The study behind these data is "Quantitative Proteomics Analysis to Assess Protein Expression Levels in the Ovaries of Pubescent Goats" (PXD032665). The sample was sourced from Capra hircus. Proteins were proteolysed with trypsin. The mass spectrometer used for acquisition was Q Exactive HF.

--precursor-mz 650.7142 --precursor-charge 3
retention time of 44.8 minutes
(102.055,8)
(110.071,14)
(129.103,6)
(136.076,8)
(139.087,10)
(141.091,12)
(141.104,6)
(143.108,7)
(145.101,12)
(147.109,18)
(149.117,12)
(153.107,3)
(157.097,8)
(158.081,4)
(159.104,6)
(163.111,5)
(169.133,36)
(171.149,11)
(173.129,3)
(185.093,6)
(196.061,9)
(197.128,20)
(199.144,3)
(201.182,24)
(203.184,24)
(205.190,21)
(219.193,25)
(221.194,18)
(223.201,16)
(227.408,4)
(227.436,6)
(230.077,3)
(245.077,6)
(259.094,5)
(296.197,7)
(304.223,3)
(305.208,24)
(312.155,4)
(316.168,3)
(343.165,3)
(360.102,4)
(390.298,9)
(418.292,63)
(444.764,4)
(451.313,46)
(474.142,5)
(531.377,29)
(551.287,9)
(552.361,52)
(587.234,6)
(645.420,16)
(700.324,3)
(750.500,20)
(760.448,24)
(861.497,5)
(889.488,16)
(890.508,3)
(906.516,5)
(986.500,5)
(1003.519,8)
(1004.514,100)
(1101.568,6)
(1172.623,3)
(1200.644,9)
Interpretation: (itraq8)-LLNDEDPVVVTK(itraq8) [secure, 99%]
Elemental formula: C73[13C]14H148N20[15N]2O27; Monoisotopic mass: 1949.1295 Da; Mass error: -4.5 ppm; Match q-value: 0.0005; Taxon: Capra hircus; Order taken from the database: none
Assigned peaks: y1 = 451.313; y2 = 552.361; y4 = 750.500; b1 = 418.292; b2 = 531.377; b3 = 645.420; b4 = 760.448; b5 = 889.488; b6 = 1004.514; b7 = 1101.568; b8 = 1200.644; b6-H2O = 986.500; a1 = 390.298; a5 = 861.497; internal-PV-CO = 169.133; internal-VV-CO = 171.149; internal-PV = 197.128; internal-VV = 199.144; internal-ND = 230.077; internal-DE = 245.077; internal-PVV = 296.197; internal-DPV = 312.155; internal-DED = 360.102; internal-NDED = 474.142; imm(E) = 102.055